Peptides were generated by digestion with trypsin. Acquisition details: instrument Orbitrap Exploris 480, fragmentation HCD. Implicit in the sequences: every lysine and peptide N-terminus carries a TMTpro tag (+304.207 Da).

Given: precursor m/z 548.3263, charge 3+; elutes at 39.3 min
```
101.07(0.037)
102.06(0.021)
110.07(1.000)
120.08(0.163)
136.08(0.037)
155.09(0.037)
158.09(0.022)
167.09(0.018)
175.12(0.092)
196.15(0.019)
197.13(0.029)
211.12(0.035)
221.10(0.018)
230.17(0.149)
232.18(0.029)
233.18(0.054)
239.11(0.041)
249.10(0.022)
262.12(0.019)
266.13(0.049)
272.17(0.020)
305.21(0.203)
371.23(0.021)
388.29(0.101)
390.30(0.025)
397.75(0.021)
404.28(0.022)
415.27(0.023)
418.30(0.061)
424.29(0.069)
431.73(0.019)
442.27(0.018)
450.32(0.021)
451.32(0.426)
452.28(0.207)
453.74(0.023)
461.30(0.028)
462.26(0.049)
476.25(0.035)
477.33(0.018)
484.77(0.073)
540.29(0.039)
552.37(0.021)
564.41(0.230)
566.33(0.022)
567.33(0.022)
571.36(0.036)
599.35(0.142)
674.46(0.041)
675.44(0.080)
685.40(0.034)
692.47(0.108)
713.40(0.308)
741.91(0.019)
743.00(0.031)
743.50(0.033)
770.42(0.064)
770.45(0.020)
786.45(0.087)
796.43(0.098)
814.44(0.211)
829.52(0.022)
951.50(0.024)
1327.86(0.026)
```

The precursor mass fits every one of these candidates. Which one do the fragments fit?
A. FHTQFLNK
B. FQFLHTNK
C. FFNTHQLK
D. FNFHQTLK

Choice C (FFNTHQLK). Matched b and y ions by option: 2 for A, 2 for B, 12 for C and 6 for D.

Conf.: confident, 99%
Fragment annotation: imm(Q) = 101.07; imm(H) = 110.07; imm(F) = 120.08; int(TH-CO) = 211.12; int(TH-H2O) = 221.10; int(TH) = 239.11; int(FN) = 262.12; int(HQ) = 266.13; cleaved tag = 305.21; y4++ = 415.27; a1 = 424.29; y1 = 451.32; b1 = 452.28; b5++ = 476.25; b6++ = 540.29; y2 = 564.41; a2 = 571.36; b2 = 599.35; y3-H2O = 674.46; y3-NH3 = 675.44; a3 = 685.40; y3 = 692.47; b3 = 713.40; a4 = 786.45; b4-H2O = 796.43; b4 = 814.44; y4 = 829.52; b5 = 951.50